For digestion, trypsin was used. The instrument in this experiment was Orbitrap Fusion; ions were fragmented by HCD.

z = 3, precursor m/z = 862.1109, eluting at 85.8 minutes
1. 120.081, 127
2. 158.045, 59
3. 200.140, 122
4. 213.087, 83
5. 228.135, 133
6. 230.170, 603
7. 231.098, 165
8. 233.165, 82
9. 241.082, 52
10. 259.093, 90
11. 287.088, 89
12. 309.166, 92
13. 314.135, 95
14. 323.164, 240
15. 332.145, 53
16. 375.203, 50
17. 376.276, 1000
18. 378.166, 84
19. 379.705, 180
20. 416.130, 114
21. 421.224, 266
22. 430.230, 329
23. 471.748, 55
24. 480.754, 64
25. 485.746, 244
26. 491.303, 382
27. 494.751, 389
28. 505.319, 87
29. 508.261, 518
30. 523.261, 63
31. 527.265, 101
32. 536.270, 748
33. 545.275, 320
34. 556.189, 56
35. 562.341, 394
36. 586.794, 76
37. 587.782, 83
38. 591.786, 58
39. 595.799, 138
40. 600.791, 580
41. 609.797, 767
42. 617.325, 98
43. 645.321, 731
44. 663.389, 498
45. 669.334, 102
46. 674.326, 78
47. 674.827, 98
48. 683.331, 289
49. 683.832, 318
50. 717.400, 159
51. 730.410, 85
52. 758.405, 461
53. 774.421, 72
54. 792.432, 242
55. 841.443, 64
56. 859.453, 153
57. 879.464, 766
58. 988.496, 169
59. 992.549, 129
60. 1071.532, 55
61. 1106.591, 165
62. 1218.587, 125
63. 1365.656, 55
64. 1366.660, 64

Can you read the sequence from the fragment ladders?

A neutral mass of 2583.311 Da follows from the precursor at m/z 862.1109 with charge 3+.

y ions in order from the C-terminus, measured from water plus a proton (19.018):
y1 376.276: +357.258 = K(+229.16)
y2 491.303: +115.027 = D
y3 562.341: +71.038 = A
y4 663.389: +101.048 = T
y5 792.432: +129.043 = E
y6 879.464: +87.032 = S
y7 992.549: +113.085 = L/I
y8 1106.591: +114.042 = N
Intact peptide (MH+) less the final y ion: 1477.73 = an unread stretch

b ladder, starting at 1.007 for a proton, read from the N-terminus:
b2 508.261: +507.254 = maybe D + Y, or F + M, or M + M(+15.99), after taking off the terminal +229.16; order not shown
b3 645.321: +137.060 = H
b4 758.405: +113.084 = L/I
b5 859.453: +101.048 = T
b6 988.496: +129.043 = E
b8 1218.587: +230.091 = maybe E + T, or M + V; order not shown
b9 1365.656: +147.069 = F

Across the two ladders, b 1365.656 to the complement of y 1106.591: 113.08 = L/I

Reading, N- to C-terminus: (507.254 Da)HLTE(230.091 Da)FLNLSETADK[TMT6plex] (unresolved stretches are given as masses). L = Leu or Ile.

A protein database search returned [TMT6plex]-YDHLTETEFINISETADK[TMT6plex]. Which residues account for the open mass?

507.254 = [TMT6plex]-YD (calculated 507.253)
230.091 = TE (calculated 230.090)
Calculated mass 2583.311 Da; observed 2583.311 Da.

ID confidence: very high, 99%
Ions assigned:
y1 376.28
y2 491.30
y3 562.34
y4 663.39
y5 792.43
y6 879.46
y7 992.55
y8 1106.59
b2 508.26
b3 645.32
b3^2 323.16
b4 758.41
b4^2 379.71
b5 859.45
b5^2 430.23
b6 988.50
b6^2 494.75
b7^2 545.28
b8 1218.59
b8^2 609.80
b9 1365.66
b9^2 683.33
y5-18 774.42
b5-18 841.44
b5-18^2 421.22
b6-18^2 485.75
b7-18 1071.53
b7-18^2 536.27
b8-18^2 600.79
b9-18^2 674.33
a3 617.33
a4 730.41
int IN-28 200.14
int TE-18 213.09
int IN 228.14
int TE 231.10
int TET-18 314.14
int TET 332.15
int FIN 375.20
int TEF 378.17
immonium F 120.08
tag ion 230.17
b9-18^2 M+1 674.83
b9^2 M+1 683.83
b9 M+1 1366.66